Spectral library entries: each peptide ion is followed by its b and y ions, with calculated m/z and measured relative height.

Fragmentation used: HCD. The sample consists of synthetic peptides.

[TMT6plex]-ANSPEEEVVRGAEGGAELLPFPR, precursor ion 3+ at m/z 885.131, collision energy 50
175.119 80 y(1)
210.124 8 y(3)++
272.172 65 y(2)
301.207 82 b(1)
415.250 78 b(2)
502.282 100 b(3)
516.293 59 y(4)
629.377 14 y(5)
699.365 8 b(11)++
728.378 63 b(5)
742.461 20 y(6)
799.405 12 b(13)++
856.426 25 b(15)++
857.420 51 b(6)
871.504 14 y(7)
891.945 8 b(16)++
956.466 22 b(17)++
986.463 69 b(7)
1056.584 16 y(10)
1085.531 22 b(8)
1184.600 18 b(9)
1185.626 14 y(11)
1313.685 22 y(13)

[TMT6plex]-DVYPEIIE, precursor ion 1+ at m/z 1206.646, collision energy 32
345.197 30 b(1)
444.266 64 b(2)
600.324 5 y(5)
607.329 100 b(3)
704.382 5 b(4)
763.387 3 y(6)
833.424 62 b(5)
946.508 35 b(6)
1059.592 15 b(7)

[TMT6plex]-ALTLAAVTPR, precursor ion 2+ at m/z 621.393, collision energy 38
175.119 23 y(1)
272.172 41 y(2)
301.207 78 b(1)
373.219 10 y(3)
414.291 42 b(2)
472.288 6 y(4)
515.339 41 b(3)
543.325 14 y(5)
614.362 25 y(6)
628.423 43 b(4)
699.460 75 b(5)
727.446 19 y(7)
770.497 100 b(6)
828.494 37 y(8)
869.566 35 b(7)
941.578 33 y(9)
970.613 16 b(8)

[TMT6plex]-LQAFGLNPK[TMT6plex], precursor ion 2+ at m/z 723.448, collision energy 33
343.254 41 b(1)
376.276 12 y(1)
471.313 39 b(2)
473.328 100 y(2)
542.350 30 b(3)
587.371 28 y(3)
689.418 27 b(4)
700.456 11 y(4)
746.440 20 b(5)
757.477 31 y(5)
859.524 26 b(6)
904.545 26 y(6)
973.567 55 b(7)
975.582 22 y(7)
1070.620 1 b(8)
1103.641 22 y(8)

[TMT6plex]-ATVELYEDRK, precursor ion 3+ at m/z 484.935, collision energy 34
147.113 1 y(1)
152.111 2 y(2)++
301.207 6 b(1)
303.214 14 y(2)
355.677 12 y(5)++
402.255 37 b(2)
412.219 5 y(6)++
418.241 19 y(3)
501.323 55 b(3)
547.283 46 y(4)
630.366 100 b(4)
710.347 65 y(5)
743.450 26 b(5)
823.431 20 y(6)
952.473 6 y(7)

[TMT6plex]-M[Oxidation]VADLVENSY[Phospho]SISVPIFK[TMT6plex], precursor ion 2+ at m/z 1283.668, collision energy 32
376.276 21 y(1)
377.206 7 b(1)
476.274 6 b(2)
523.344 18 y(2)
547.311 5 b(3)
636.428 2 y(3)
662.338 14 b(4)
733.481 100 y(4)
775.422 9 b(5)
832.549 8 y(5)
874.491 10 b(6)
919.581 16 y(6)
1003.533 6 b(7)
1032.666 3 y(7)
1117.576 3 b(8)
1119.698 4 y(8)
1204.608 2 b(9)
1362.727 1 y(9)
1447.638 1 b(10)
1449.759 3 y(10)
1563.802 3 y(11)
1647.754 2 b(12)
1692.845 2 y(12)
1734.786 2 b(13)
1833.854 3 b(14)
1904.997 2 y(14)

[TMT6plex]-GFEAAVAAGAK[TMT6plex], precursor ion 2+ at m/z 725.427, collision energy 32
287.192 21 b(1)
376.276 45 y(1)
434.260 25 b(2)
447.313 15 y(2)
504.334 58 y(3)
563.303 68 b(3)
575.371 58 y(4)
634.340 54 b(4)
646.409 87 y(5)
705.377 100 b(5)
745.477 41 y(6)
804.445 76 b(6)
816.514 35 y(7)
875.482 60 b(7)
887.551 36 y(8)
946.520 39 b(8)
1003.541 21 b(9)
1016.594 18 y(9)
1074.578 17 b(10)
1163.662 10 y(10)

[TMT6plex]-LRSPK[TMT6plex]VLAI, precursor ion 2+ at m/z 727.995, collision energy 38
203.139 3 y(2)
343.254 13 b(1)
499.355 21 b(2)
520.853 38 b(5)++
570.387 76 b(6)++
586.387 11 b(3)
626.929 100 b(7)++
662.447 56 b(8)++
869.602 21 y(6)
956.634 16 y(7)
1112.735 6 y(8)
1139.766 4 b(6)